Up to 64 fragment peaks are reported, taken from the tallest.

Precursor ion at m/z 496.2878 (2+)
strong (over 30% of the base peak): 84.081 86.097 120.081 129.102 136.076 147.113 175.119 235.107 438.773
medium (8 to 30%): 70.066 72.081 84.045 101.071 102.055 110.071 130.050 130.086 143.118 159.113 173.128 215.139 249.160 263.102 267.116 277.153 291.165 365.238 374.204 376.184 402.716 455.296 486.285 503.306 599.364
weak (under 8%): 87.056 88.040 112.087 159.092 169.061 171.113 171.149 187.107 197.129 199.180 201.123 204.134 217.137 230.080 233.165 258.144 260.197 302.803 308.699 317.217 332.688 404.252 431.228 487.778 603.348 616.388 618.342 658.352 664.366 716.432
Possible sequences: {"DFLLTARR": "98%"}
Molecular formula: C44H74N14O12
Calculated monoisotopic mass: 990.5611 Da
Share of listed intensity explained: 37%
Bond coverage: 5 of 7
From protein: Large ribosomal subunit protein eL38 (Rpl38, Q9JJI8)
Species: Mus musculus
Neutral mass: 990.561 Da
Stretches of unproven order: T5-R7
Fragment matches:
86.10: L/I immonium
438.77: y7++
120.08: F immonium
175.12: y1+
235.11: a2+
263.10: b2+
599.36: y5-NH3+
486.29: y4-NH3+
376.18: b3+
365.24: y6++
503.31: y4+
487.78: prec-NH3++
616.39: y5+
112.09: R-NH3 immonium
88.04: a1+
308.70: y5++

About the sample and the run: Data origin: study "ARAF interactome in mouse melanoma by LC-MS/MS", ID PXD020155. organism=Mus musculus. Experimental condition: strain: NRAS-mutated mouse melanoma cells; material: cultured melanoma cells; medium: HAM F-12 with 10% fetal bovine serum; extract: anti-ARAF immunoprecipitation, on-bead tryptic digest. Digested with trypsin. These are HCD spectra acquired on Q Exactive HF-X.